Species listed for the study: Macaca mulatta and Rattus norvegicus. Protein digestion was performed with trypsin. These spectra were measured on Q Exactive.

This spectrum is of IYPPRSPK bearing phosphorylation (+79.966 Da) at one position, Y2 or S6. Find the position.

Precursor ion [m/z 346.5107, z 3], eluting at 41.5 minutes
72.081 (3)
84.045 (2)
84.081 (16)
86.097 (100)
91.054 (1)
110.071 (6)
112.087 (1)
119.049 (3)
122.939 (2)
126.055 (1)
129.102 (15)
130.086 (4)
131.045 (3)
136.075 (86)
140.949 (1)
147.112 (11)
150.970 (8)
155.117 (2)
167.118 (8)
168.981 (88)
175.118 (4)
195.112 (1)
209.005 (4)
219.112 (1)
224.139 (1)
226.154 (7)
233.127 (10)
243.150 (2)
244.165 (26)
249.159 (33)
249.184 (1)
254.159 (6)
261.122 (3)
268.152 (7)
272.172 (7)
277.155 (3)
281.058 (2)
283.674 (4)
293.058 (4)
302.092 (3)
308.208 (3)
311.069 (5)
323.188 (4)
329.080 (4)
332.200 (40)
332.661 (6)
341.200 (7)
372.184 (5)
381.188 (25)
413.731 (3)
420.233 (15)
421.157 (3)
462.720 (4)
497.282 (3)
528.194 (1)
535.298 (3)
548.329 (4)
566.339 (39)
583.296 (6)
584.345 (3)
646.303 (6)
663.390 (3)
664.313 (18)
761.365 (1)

Supporting ion data: y5++ at 332.661, y6++ at 381.188 and y5 at 664.313. Fit: S6, not Y2. The modification sits at S6, so the peptide is IYPPRS(ph)PK.

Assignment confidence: near certain, 99%
Assigned peaks: 147.112 y1 +K; 244.165 y2 +P; 664.313 y5 +PRS(ph); 332.661 y5++; 761.365 y6 +P; 381.188 y6++; 462.720 y7++ +Y; 277.155 b2 +IY; 129.102 y1-H2O; 130.086 y1-NH3; 226.154 y2-H2O; 566.339 y5-H3PO4; 646.303 y5-H2O; 283.674 y5-H3PO4++; 663.390 y6-H3PO4; 332.200 y6-H3PO4++; 372.184 y6-H2O++; 413.731 y7-H3PO4++; 249.159 a2; 167.118 int PP-CO; 195.112 int PP; 233.127 int YP-CO; 254.159 int PR; 261.122 int YP; 421.157 int PRS(ph); 84.081 K-NH3 immonium; 86.097 L/I immonium; 112.087 R-NH3 immonium; 136.075 Y immonium